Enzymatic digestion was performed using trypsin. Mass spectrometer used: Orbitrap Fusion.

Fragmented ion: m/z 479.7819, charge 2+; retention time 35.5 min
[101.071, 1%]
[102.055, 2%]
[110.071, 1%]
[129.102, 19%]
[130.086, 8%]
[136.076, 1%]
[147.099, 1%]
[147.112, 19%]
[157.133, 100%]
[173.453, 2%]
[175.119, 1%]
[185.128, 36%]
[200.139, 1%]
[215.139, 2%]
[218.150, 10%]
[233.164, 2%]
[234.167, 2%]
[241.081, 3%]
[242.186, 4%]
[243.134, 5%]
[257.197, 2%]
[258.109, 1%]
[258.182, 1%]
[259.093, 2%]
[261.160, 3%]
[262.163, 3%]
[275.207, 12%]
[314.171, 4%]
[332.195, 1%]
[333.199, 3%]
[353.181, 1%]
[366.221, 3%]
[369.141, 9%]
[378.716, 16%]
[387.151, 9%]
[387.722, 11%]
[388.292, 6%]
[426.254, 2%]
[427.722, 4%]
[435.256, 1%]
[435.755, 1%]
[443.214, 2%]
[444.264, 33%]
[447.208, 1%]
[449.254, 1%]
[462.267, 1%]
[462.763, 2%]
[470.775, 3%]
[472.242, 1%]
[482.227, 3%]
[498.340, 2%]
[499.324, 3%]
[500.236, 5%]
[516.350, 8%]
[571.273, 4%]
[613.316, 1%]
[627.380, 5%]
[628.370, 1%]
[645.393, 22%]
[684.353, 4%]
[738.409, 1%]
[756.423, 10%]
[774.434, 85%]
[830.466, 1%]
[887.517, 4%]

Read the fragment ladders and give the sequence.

Precursor (2+) at m/z 479.7819: neutral mass 957.549 Da.

y-ion series, C-terminus onward, starting at 19.018 (water plus a proton):
y1 147.112: +128.094 = K
y2 275.207: +128.095 = K
y3 388.292: +113.085 = L/I
y4 516.350: +128.058 = Q
y5 645.393: +129.043 = E
y6 774.434: +129.041 = E
y7 887.517: +113.083 = L/I
Spacing between the final y ion and MH+: 71.04 = A

b ladder as read from the N-terminus, with a proton (1.007) as the base:
b2 185.128: +184.121 = possibly A + L/I
b3 314.171: +129.043 = E
b4 443.214: +129.043 = E
b5 571.273: +128.059 = Q
b6 684.353: +113.080 = L/I
What is left from the last b ion to MH+ less water: 256.19 = maybe K + K

Peptide: ALEEQLKK | calculated mass: 957.549 Da. The masses do not tell L from I, so that choice is not read from the ladders.

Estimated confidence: 99%
Fragment matches: 101.07 is Imm-Q, 102.06 is Imm-E, 129.10 is y1-H2O, 130.09 is y1-NH3, 147.11 is y1, 157.13 is a2, 185.13 is b2, 215.14 is internal-LE-CO, 241.08 is internal-EE-H2O, 242.19 is internal-LK, 243.13 is internal-LE, 257.20 is y2-H2O, 258.11 is internal-EQ, 258.18 is y2-NH3, 259.09 is internal-EE, 275.21 is y2, 314.17 is b3, 369.14 is internal-EEQ-H2O, 378.72 is y6-H2O(2+), 387.15 is internal-EEQ, 387.72 is y6(2+), 388.29 is y3, 435.26 is y7-H2O(2+), 435.76 is y7-H2O(2+)+i, 443.21 is b4, 444.26 is y7(2+), 470.78 is precursor-H2O(2+), 498.34 is y4-H2O, 499.32 is y4-NH3, 500.24 is internal-LEEQ, 516.35 is y4, 571.27 is b5, 627.38 is y5-H2O, 628.37 is y5-NH3, 645.39 is y5, 684.35 is b6, 756.42 is y6-H2O, 774.43 is y6, 887.52 is y7